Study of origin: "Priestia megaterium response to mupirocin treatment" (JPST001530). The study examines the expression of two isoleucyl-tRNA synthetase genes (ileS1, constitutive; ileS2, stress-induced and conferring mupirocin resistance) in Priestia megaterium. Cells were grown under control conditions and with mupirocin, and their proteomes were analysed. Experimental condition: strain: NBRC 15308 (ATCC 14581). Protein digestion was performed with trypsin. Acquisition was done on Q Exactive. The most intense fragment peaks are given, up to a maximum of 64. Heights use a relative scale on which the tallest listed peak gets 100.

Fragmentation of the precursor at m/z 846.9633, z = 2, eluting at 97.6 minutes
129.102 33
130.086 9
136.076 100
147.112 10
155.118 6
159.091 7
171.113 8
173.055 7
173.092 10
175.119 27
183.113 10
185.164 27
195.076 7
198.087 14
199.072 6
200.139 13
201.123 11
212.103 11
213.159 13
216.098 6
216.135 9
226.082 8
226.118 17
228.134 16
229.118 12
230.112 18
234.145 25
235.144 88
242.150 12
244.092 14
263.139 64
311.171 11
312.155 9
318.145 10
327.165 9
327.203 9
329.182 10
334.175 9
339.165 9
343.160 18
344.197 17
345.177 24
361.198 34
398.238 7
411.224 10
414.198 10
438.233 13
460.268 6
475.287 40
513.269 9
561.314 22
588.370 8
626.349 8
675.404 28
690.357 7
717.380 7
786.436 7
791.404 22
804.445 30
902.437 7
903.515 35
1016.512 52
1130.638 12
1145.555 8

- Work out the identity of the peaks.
  129.10 y1-H2O; 130.09 y1-NH3; 136.08 imm Y; 147.11 y1; 173.09 int AT; 183.11 int SI-H2O; 198.09 int QS-H2O; 200.14 int NL-CO; 201.12 int SI; 212.10 int TQ-H2O; 216.10 int QS; 216.14 y2-H2O; 228.13 int NL; 229.12 int VE; 230.11 int TQ; 234.15 y2; 235.14 a2; 242.15 int LQ; 263.14 b2; 311.17 int LQS-H2O; 327.20 int NLV; 329.18 int LQS; 334.18 b3; 345.18 y3-NH3; 475.29 y4; 588.37 y5; 675.40 y6; 786.44 y7-H2O; 804.45 y7; 903.52 y8; 1130.64 y10

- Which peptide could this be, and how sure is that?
  VYATQNLVESILQSK, near certain
Another precursor seems to contribute: VLDGAVAVLDAQSGVEPQTETVWR [z=3] - 175.12 y1; 213.16 b2; 361.20 y2; 460.27 y3; 561.31 y4; 626.35 b7; 690.36 y5; 791.40 y6; 1016.51 y8; 1145.56 y9